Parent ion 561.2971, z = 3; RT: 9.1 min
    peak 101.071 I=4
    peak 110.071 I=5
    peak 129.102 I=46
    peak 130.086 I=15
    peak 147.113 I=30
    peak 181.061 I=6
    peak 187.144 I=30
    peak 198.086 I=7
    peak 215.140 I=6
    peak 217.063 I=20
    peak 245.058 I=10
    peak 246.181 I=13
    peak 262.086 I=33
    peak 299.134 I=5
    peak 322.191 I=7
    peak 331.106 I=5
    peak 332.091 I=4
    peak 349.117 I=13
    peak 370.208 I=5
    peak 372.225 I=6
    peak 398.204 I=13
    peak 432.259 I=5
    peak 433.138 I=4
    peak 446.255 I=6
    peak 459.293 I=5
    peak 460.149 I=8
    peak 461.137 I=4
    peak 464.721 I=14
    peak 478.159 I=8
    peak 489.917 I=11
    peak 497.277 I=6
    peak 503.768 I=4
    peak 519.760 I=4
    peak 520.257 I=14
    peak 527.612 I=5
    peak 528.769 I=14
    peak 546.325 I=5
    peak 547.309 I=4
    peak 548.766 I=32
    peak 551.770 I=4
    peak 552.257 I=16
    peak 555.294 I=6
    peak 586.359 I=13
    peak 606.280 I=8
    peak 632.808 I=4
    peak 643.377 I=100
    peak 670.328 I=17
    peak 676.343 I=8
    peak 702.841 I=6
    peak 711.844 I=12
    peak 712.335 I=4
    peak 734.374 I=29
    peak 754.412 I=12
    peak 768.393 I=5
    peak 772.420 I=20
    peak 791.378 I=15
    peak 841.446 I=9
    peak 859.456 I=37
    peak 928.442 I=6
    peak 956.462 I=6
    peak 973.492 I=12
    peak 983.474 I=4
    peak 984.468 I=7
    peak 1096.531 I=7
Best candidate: TLKKDPAHDEESALK, confident
Bonds covered: 12 of 14 | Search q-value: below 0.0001 | Protein match: DNA-directed RNA polymerase subunit beta (rpoB, B2UQY2) | Residues: 282-296
Annotated peaks: [(129.102, "y1-H2O"), (548.766, "y10^2"), (187.144, "a2"), (147.113, "y1"), (734.374, "y13^2"), (670.328, "y12^2"), (130.086, "y1-NH3"), (791.378, "y7"), (464.721, "y8^2"), (586.359, "b5"), (711.844, "b13^2"), (489.917, "y13^3"), (841.446, "p^2"), (606.280, "y11^2"), (676.343, "y6"), (1096.531, "y10"), (702.841, "b13-H2O^2"), (446.255, "b8^2"), (372.225, "KKD internal"), (555.294, "p-H2O^3"), (215.140, "b2"), (928.442, "y8"), (768.393, "b14^2"), (527.612, "y14^3"), (110.071, "immonium H"), (547.309, "y5"), (632.808, "b11^2"), (503.768, "b9^2")]

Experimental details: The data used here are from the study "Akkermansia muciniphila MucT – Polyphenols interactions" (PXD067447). Sample organism: Akkermansia muciniphila ATCC BAA-835. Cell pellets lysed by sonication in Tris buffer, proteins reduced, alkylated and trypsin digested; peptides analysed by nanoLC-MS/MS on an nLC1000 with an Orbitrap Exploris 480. Recorded for this sample: strain: MucT (ATCC BAA-835); material: cells; medium: basal medium; treatment: vehicle control; time: 21 h. Enzyme: trypsin. How were the spectra acquired? On Orbitrap Exploris 480, using HCD.